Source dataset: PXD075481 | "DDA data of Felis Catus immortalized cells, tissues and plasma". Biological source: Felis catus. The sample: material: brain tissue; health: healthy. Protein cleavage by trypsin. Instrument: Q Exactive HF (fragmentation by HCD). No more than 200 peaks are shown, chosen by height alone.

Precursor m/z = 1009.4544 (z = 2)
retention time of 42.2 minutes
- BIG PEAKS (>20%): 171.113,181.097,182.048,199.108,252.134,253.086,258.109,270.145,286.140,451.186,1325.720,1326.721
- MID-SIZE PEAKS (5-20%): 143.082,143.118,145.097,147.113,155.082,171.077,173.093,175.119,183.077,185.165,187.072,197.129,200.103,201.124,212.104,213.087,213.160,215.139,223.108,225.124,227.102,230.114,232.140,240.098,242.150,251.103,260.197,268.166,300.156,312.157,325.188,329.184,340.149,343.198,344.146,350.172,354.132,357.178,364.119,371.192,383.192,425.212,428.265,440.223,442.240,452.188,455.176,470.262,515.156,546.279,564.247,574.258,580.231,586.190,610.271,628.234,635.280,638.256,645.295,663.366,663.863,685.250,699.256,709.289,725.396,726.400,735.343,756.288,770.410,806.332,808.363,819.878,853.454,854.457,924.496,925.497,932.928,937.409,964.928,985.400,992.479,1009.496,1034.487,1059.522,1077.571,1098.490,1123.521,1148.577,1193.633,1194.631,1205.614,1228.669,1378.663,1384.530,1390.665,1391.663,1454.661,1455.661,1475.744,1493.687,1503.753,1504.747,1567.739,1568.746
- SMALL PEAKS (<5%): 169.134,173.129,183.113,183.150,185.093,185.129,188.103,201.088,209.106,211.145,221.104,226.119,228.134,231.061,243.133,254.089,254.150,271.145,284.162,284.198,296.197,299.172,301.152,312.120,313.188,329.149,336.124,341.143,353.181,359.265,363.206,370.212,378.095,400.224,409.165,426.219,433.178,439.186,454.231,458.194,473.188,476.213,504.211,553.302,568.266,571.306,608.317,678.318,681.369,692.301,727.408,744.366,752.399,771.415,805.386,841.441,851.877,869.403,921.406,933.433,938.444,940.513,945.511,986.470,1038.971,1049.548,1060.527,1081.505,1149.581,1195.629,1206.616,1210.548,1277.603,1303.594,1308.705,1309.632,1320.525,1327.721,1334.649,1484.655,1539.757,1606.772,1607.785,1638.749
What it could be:
1) (pyro)-QLM(ox)EHAVEGDC(cam)DFQVLK (confidence 90%)
PTMs: cyclisation to pyroglutamate on the N-terminus, oxidation on M3 and carbamidomethylation on C11
Precursor error: +1.1 ppm
Matched intensity: 7%
Bond coverage: 9 of 16
Matched peaks: 147.11: y1; 197.13: a2; 225.12: b2; 260.20: y2; 359.27: y3; 574.26: b5-CH4SO; 638.26: b5; 645.30: b6-CH4SO; 709.29: b6; 744.37: b7-CH4SO; 808.36: b7; 937.41: b8; 1081.51: y9; 1210.55: y10; 1309.63: y11; 1320.53: b12-CH4SO; 1384.53: b12